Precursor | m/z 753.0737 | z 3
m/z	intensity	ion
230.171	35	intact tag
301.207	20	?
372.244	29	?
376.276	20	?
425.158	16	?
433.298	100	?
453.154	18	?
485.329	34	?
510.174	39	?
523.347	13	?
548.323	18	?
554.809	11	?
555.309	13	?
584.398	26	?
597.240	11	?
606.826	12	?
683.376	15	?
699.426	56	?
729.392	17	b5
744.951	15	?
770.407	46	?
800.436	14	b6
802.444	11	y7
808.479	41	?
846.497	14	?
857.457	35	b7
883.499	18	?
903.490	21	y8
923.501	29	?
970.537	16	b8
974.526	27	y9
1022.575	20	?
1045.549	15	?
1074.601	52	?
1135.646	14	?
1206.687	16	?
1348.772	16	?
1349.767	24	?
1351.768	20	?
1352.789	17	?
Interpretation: [TMT6plex]-LN[Deamidated]EAAAGLNQAATELVQASR
Probability: 80%

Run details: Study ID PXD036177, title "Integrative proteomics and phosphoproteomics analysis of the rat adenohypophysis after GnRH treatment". Taxon: Rattus norvegicus. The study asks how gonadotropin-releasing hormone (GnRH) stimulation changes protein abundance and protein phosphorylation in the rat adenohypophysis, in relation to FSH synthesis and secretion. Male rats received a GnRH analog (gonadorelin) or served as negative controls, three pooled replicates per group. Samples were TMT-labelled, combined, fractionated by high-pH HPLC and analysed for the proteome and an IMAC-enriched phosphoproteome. Digestion enzyme: trypsin. For these measurements the instrument was Q Exactive HF and fragmentation was done by HCD.